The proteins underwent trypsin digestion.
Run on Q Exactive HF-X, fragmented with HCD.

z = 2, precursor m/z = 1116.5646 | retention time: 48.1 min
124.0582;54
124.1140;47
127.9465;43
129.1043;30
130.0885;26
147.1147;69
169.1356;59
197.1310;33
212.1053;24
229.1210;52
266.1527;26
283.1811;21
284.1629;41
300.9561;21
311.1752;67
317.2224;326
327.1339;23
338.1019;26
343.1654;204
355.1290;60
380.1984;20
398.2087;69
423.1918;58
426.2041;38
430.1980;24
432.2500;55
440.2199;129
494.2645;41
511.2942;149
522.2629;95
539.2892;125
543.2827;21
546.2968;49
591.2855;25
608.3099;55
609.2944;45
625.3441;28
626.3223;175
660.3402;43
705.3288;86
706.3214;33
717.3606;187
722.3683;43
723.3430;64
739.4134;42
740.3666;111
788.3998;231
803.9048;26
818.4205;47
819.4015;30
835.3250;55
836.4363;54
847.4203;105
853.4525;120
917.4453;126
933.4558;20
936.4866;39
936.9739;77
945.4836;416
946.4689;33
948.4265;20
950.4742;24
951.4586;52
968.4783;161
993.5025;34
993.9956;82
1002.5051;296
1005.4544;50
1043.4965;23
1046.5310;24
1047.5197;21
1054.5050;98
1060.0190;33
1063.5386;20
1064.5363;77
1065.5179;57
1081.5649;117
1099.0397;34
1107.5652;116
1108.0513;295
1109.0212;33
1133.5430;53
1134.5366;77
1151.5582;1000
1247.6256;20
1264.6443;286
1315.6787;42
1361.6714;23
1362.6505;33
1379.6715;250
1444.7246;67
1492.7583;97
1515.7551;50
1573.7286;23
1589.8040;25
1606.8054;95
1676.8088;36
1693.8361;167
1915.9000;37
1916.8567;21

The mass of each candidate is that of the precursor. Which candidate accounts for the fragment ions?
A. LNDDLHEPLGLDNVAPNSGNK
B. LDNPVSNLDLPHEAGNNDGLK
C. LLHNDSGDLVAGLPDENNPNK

B, which is LDNPVSNLDLPHEAGNNDGLK. b and y ion matches: 6 for A, 33 for B and 4 for C.

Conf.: near certain, 99%
Peaks accounted for:
ion	m/z
y1	147.1147
y3	317.2224
y4	432.2500
y5	546.2968
y6	660.3402
y7	717.3606
y8	788.3998
y9	917.4453
y10	1054.5050
y11	1151.5582
y12	1264.6443
y13	1379.6715
y14	1492.7583
y15	1606.8054
y15(2+)	803.9048
y16	1693.8361
y16(2+)	847.4203
y18(2+)	945.4836
y19(2+)	1002.5051
y20(2+)	1060.0190
b2	229.1210
b3	343.1654
b4	440.2199
b5	539.2892
b6	626.3223
b7	740.3666
b8	853.4525
b9	968.4783
b10	1081.5649
b12	1315.6787
b13	1444.7246
b14	1515.7551
b18	1915.9000
y1-H2O	129.1043
y1-NH3	130.0885
y11-H2O	1133.5430
y11-NH3	1134.5366
y12-NH3	1247.6256
y13-H2O	1361.6714
y13-NH3	1362.6505
y16-NH3	1676.8088
y18-H2O(2+)	936.4866
y18-NH3(2+)	936.9739
y19-H2O(2+)	993.5025
y19-NH3(2+)	993.9956
b4-NH3	423.1918
b5-NH3	522.2629
b6-H2O	608.3099
b6-NH3	609.2944
b7-NH3	723.3430
b9-H2O	950.4742
b9-NH3	951.4586
b10-NH3	1064.5363
a5	511.2942
parent-H2O(2+)	1107.5652
parent-NH3(2+)	1108.0513
int. PV-CO	169.1356
int. PV	197.1310
int. NP	212.1053
int. PVS-H2O	266.1527
int. PVS	284.1629
int. NPV	311.1752
int. DNP	327.1339
int. NPVS	398.2087
int. DNPV	426.2041
int. SNLD	430.1980